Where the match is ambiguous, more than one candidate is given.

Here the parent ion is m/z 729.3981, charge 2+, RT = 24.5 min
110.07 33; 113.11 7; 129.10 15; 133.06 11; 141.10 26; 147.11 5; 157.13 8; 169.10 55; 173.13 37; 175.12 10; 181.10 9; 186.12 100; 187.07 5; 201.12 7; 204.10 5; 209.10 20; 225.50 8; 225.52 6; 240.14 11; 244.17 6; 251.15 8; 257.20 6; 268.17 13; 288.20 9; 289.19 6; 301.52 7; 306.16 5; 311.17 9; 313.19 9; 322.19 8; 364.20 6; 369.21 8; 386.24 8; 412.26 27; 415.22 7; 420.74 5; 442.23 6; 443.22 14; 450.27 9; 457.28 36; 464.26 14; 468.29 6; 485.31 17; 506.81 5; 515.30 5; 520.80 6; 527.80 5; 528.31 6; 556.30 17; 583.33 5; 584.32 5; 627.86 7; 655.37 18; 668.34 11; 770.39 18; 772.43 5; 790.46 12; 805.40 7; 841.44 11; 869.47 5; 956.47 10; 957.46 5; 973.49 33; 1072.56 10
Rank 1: TVK[+57.0215]VPAHHLVDAN [60%]; else [+57.0215]-TVKVPAHHLVDAN [30%]
Source protein: Lysyl oxidase family protein (OGH68_17655, A0ABY6IB94)
Position in protein: 564-576
Interpreted peaks (top candidate): immonium H = 110.07, y1 = 133.06, a2 = 173.13, y2-NH3 = 187.07, b2 = 201.12, y2 = 204.10, VPA internal = 268.17, PAH internal = 306.16, b3-NH3 = 369.21, b3 = 386.24, PAHH internal = 443.22, b8^2 = 464.26, b4-NH3 = 468.29, b4 = 485.31, b9^2 = 520.80, PAHHL internal = 556.30, b11^2 = 627.86, PAHHLV internal = 655.37, y6 = 668.34, b7 = 790.46, y7 = 805.40, y9-NH3 = 956.47, y9 = 973.49, y10 = 1072.56

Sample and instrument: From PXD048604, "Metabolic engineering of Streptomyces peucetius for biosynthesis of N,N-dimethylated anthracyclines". In terms of species, the sample is from Streptomyces peucetius subsp. caesius. Protease: trypsin. The mass spectrometer used was Q Exactive HF, with HCD as the fragmentation method.